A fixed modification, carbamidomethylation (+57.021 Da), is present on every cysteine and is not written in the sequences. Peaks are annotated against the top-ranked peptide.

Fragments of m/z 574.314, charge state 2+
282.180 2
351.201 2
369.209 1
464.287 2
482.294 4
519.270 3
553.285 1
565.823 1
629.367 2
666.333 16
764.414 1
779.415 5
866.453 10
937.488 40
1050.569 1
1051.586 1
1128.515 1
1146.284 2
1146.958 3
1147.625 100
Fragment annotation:
1147.625,precursor
937.488,y8
666.333,y5
866.453,y7
779.415,y6
482.294,b5
519.270,y4
464.287,b5-H2O
351.201,b4-H2O
282.180,b3
629.367,b6
1050.569,y9
369.209,b4
Assignment: PIASIFAWSR (prob. 0.99)
Modifications: none | Elemental formula: C55H82N14O13 | Matched intensity: 94% | Cleavages seen: 6 of 9 | Neutral mass: 1146.613 Da | Order not fixed by the main ion series: A7-R10

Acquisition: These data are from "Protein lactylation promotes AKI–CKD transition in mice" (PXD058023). The sample material stems from Mus musculus. Sample conditions: material: kidney. Proteins were subjected to digestion with trypsin. Note that the instrument was timsTOF Pro. Note that fragments of known charge are reported as if singly charged.